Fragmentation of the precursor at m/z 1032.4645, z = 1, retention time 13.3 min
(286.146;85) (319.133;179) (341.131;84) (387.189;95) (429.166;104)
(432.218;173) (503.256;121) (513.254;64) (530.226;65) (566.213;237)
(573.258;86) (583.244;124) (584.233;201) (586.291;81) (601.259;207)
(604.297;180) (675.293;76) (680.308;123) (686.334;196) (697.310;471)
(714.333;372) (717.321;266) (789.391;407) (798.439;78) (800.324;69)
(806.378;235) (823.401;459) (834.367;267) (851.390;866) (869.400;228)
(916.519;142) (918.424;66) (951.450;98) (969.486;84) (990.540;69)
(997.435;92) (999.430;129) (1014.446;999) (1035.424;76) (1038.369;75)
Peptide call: NEGQTALHY (95%)
Theoretical neutral mass: 1031.4672 Da | Error: -9.7 ppm | Intensity explained: 70% | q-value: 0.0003 | Protein match: Acyl-CoA-binding domain-containing protein 6 (ACBD6, Q9BR61) | Location: 223-231 | Observed mass: 1031.457 Da | Order not shown by the fragments: G3-Q4
Annotated peaks: 319.133 y2+ | 432.218 y3+ | 503.256 y4+ | 604.297 y5+ | 789.391 y7+ | 918.424 y8+ | 429.166 b4+ | 530.226 b5+ | 601.259 b6+ | 714.333 b7+ | 851.390 b8+ | 586.291 y5-H2O+ | 583.244 b6-H2O+ | 584.233 b6-NH3+ | 697.310 b7-NH3+ | 834.367 b8-NH3+ | 573.258 a6+ | 686.334 a7+ | 823.401 a8+ | 1014.446 parent-H2O+

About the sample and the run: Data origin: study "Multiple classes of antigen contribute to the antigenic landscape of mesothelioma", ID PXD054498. Origin (species): Homo sapiens. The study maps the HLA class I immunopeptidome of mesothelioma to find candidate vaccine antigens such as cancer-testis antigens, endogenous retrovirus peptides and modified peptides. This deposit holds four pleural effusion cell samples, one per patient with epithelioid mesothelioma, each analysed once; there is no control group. The peptides were measured without protease digestion. Spectrometer: Bruker Daltonics timsTOF series.